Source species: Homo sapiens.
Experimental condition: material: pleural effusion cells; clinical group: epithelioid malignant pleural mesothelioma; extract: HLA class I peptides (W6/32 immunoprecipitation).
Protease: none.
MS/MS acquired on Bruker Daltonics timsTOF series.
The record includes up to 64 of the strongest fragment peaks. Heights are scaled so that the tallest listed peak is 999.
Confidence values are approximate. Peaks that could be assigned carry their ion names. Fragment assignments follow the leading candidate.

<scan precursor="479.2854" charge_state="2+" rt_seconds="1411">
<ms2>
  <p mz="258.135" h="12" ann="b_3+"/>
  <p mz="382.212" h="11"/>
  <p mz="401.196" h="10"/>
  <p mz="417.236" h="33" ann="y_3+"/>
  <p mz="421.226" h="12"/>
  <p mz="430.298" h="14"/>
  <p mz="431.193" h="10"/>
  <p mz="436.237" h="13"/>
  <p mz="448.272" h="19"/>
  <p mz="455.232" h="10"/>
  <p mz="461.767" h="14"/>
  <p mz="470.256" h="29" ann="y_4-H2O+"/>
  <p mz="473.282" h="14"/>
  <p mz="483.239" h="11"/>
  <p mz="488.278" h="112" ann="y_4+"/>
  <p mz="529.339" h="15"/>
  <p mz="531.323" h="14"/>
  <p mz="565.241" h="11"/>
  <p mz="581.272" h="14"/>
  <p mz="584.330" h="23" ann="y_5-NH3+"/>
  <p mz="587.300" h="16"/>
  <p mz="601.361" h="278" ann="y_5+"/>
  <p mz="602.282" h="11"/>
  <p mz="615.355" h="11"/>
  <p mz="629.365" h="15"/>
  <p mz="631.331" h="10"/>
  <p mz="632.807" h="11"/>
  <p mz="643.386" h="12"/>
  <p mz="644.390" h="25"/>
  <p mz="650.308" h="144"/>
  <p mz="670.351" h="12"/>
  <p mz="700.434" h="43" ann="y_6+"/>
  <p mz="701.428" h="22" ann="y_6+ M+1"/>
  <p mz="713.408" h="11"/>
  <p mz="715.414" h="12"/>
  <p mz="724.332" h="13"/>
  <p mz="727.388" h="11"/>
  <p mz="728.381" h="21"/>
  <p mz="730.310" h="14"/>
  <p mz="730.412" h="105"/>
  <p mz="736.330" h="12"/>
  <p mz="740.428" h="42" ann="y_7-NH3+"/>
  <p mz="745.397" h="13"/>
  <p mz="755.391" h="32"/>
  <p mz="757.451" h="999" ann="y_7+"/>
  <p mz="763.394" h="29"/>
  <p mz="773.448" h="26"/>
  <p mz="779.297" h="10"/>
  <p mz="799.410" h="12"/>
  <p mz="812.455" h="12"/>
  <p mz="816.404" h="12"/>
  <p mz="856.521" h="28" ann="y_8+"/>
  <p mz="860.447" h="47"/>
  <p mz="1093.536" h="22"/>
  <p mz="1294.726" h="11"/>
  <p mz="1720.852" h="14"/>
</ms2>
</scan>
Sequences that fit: {"TVGVIAIER": "confident"}
Mods: none
Chemical formula: C42H76N12O13
Monoisotopic mass: 956.5655 Da
Error: -9.6 ppm
Share of listed intensity explained: 64%
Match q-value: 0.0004
Protein: WD repeat-containing protein 11 (WDR11, Q9BZH6)
Organism: Homo sapiens
Precursor neutral mass: 956.556 Da